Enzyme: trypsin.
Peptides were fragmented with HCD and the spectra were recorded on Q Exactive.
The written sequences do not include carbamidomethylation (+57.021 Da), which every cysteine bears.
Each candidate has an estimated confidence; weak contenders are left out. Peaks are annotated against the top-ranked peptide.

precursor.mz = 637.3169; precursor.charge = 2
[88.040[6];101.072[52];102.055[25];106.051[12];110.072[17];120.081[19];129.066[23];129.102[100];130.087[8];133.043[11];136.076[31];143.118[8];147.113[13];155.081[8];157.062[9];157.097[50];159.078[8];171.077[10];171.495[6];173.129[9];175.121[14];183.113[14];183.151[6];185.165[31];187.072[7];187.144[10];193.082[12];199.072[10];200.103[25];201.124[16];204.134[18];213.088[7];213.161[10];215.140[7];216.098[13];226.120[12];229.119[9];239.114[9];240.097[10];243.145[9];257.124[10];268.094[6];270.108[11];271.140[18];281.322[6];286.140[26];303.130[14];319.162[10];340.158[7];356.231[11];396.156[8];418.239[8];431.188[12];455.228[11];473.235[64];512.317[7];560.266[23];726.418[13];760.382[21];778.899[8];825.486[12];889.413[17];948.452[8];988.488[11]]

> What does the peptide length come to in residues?
Number of residues: 13.

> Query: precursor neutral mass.
Neutral mass: 1272.619 Da; formula: (m/z − 1.00728) × 2.

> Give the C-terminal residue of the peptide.
Lysine (K)

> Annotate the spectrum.
147.113	y(1) +K
204.134	y(2) +G
319.162	y(3) +D
473.235	y(5) +PG
560.266	y(6) +S
760.382	y(8) +SL
988.488	y(10) +VE
157.097	b(2) +GV
286.140	b(3) +E
130.087	y(1)-NH3
455.228	y(5)-H2O
129.102	a(2)
270.108	PGD internal
88.040	imm D
102.055	imm E

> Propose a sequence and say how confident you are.
GVEVESLSPGDGK (secure, 99%)

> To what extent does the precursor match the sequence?
Compared with the calculated m/z (637.3172), the error amounts to -0.4 ppm.

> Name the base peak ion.
You are looking at a(2) at m/z 129.102, which corresponds to the first 2 residues (GV), charge 1+, minus CO.